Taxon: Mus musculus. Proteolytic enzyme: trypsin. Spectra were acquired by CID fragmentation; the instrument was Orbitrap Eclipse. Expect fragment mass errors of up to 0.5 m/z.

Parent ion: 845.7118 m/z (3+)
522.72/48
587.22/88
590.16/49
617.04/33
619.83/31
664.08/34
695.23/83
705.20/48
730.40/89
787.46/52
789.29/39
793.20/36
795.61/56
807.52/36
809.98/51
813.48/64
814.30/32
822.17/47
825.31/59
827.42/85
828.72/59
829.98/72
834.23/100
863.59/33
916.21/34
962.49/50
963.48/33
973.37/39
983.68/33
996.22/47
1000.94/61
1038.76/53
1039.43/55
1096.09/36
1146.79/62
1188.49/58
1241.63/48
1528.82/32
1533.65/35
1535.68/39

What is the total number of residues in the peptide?
Peptide length = 19 residues.

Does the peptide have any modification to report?
Yes. To report: a TMTpro tag on the N-terminus.

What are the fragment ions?
590.16 y5, 705.20 y6 +D, 834.23 y7 +E, 1000.94 y17^2, 522.72 b6^2, 587.22 b7^2 +E, 695.23 b9^2 +SE, 787.46 b11^2 +AL, 916.21 b13^2 +QE, 973.37 b14^2 +D, 1038.76 b15^2 +M

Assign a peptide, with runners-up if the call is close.
(tmtpro)-DDENHEESEALQEDMLGNR, 99%

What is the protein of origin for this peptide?
Cell division cycle and apoptosis regulator protein 1 (Ccar1, Q8CH18), residues 981 to 999.